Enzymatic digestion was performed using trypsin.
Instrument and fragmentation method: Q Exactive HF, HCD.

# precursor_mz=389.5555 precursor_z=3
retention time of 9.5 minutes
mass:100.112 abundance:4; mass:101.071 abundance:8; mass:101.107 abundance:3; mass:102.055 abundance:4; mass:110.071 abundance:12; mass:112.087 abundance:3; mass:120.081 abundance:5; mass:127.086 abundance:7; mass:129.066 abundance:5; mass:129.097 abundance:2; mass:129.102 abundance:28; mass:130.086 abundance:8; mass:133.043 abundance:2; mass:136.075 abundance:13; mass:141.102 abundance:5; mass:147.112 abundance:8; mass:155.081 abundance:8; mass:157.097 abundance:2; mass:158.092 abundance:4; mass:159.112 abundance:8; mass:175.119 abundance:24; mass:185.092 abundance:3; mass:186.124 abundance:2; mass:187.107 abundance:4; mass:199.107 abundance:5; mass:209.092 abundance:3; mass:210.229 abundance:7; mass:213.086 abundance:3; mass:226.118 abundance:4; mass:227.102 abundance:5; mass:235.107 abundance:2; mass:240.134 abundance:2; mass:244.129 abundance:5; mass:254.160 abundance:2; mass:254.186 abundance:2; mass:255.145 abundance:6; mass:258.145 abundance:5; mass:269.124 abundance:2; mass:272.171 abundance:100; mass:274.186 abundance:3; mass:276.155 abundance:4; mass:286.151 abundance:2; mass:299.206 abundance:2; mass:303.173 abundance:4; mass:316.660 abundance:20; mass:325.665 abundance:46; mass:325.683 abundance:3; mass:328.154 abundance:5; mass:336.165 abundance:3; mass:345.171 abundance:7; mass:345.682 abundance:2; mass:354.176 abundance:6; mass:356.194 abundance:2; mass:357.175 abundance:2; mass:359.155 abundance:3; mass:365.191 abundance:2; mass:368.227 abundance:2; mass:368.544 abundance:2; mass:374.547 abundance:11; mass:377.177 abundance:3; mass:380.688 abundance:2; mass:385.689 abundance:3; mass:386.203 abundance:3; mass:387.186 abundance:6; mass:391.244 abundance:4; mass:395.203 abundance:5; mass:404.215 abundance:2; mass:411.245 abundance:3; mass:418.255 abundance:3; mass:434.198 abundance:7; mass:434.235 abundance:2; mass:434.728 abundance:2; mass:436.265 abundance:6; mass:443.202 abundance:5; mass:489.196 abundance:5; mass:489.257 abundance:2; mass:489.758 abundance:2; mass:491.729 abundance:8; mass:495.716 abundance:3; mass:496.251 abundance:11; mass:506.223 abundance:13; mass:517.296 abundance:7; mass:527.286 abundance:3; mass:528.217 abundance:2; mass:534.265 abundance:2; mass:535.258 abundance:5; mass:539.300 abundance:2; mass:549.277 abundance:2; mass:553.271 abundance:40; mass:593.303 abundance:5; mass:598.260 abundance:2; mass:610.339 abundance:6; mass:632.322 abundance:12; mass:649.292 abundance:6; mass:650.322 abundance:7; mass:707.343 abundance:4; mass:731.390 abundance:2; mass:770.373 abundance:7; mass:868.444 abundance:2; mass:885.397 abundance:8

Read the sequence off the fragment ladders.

Converting the precursor at m/z 389.5555 (3+) to neutral mass gives 1165.645 Da.

Start at 19.018 (water plus a proton) and follow the y series from the C-terminus:
y1 147.112: +128.094 = K
y2 276.155: +129.043 = E
y3 404.215: +128.060 = Q
y4 517.296: +113.081 = L/I
y5 632.322: +115.026 = D
y6 731.390: +99.068 = V
y7 868.444: +137.054 = H
Subtract the last y ion from the whole peptide (MH+): 298.21 = residues not identified by this step

Beginning at a proton (1.007), read the b ions from the N-terminus:
b? 299.206: +298.199 = residues not identified by this step
b? 436.265: +137.059 = H

Putting the steps together: <gap 298.199>HVDLQEK. This is not a full sequence. L stands for leucine or isoleucine, which have the same mass.

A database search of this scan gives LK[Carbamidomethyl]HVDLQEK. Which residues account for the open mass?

298.199 Da is LK[Carbamidomethyl], whose residues add up to 298.200.
Peptide mass: 1165.646 Da (calculated).

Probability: 0.90
Fragment annotation: 129.102 (y1-18), 632.322 (y5), 110.071 (imm H), 147.112 (y1), 130.086 (y1-17), 101.071 (imm Q), 517.296 (y4), 436.265 (b3), 387.186 (y3-17), 141.102 (b2-18(2+)), 258.145 (y2-18), 276.155 (y2), 102.055 (imm E), 386.203 (y3-18), 325.683 (b5(2+)), 101.107 (imm K), 527.286 (y8(2+)), 418.255 (b3-18), 731.390 (y6), 299.206 (b2), 434.728 (y7(2+)), 868.444 (y7), 404.215 (y3)